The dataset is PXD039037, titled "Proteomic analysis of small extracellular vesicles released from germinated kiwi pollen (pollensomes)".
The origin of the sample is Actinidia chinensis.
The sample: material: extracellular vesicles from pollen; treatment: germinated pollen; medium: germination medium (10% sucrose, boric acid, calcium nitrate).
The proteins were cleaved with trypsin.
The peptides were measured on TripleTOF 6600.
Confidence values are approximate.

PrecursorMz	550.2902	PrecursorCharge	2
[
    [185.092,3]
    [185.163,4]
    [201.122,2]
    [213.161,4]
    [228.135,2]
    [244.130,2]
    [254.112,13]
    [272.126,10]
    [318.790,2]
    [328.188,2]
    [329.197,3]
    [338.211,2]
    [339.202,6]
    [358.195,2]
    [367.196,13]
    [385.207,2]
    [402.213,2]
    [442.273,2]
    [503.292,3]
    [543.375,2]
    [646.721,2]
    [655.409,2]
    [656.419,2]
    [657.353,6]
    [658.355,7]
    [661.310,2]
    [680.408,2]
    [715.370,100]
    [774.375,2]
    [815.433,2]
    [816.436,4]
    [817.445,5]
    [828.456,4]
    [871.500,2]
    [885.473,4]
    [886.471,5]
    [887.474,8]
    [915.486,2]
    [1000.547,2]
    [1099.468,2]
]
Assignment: [+42.0106]-AASIPDNLTR (90%)
Molecular formula: C46H78N14O17
Precursor mass error: -1.0 ppm
Bond coverage: 4 of 9
Species: Actinidia chinensis
Neutral mass: 1098.566 Da
Order not fixed by the main ion series: A1-A2, P5-D6, N7-R10
Peak assignments:
b2 185.092
internal SI 201.122
internal NL 228.135
a3 244.130
b3-H2O 254.112
b3 272.126
y6²⁺ 358.195
b4-H2O 367.196
b4 385.207
y4 503.292
y6 715.370
y7 828.456
y8 915.486